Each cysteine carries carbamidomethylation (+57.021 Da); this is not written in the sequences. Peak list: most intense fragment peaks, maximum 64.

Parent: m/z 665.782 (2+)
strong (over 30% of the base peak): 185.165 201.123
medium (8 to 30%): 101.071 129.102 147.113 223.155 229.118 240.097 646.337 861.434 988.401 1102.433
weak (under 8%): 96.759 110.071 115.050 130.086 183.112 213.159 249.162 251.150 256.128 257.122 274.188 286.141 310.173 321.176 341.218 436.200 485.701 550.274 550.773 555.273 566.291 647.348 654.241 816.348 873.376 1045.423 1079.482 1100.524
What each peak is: 115.050 = int. GG; 129.102 = y1-H2O; 130.086 = y1-NH3; 147.113 = y1; 201.123 = a2; 229.118 = b2; 286.141 = b3; 485.701 = y9-H2O(2+); 555.273 = y5; 816.348 = y7; 873.376 = y8; 988.401 = y9; 1045.423 = y10
Assignment: DLGGN[Deamidated]GTCSGYTK
Confidence: 98%
Next best: -
Modified residues: deamidation on N5
Residues the ladder does not order: D1-L2, T7-C8, S9-T12

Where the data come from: Sample origin: Trichoplax sp. H2. Conditions of this sample: material: whole animals. Proteolytic enzyme: trypsin. Instrument: Q Exactive; fragmentation: HCD.